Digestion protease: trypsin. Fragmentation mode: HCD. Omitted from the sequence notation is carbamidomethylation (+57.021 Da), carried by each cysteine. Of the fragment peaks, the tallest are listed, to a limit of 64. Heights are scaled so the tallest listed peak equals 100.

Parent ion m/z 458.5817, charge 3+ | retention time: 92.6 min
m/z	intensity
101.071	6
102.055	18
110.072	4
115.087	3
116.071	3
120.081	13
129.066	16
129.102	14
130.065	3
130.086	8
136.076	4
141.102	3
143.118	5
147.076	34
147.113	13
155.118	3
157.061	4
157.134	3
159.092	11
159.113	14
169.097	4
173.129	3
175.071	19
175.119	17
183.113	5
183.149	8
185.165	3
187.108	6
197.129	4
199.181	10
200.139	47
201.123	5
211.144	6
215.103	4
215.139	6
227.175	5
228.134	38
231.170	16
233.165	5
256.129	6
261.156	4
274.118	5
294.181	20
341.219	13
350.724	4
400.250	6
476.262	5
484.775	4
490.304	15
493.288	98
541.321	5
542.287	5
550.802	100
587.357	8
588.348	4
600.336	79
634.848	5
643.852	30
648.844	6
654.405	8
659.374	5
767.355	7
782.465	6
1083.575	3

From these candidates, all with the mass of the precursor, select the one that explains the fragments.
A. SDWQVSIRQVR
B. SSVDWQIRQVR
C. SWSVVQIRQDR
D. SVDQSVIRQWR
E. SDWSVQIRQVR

Option B.

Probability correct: 0.99
Marked peaks:
ion	m/z
imm Q	101.07
a2	147.08
b2-H2O	157.06
imm W	159.09
SV-CO internal	159.11
SV-H2O internal	169.10
b2	175.07
y1	175.12
SV internal	187.11
QV-CO internal	200.14
VD internal	215.10
QV internal	228.13
b3-H2O	256.13
y6^2+	400.25
y7-NH3^2+	484.78
y7^2+	493.29
y4-NH3	541.32
y8-NH3^2+	542.29
y8^2+	550.80
y9^2+	600.34
y10-H2O^2+	634.85
y10^2+	643.85
y5-NH3	654.41
y6-NH3	782.47
y8-NH3	1083.58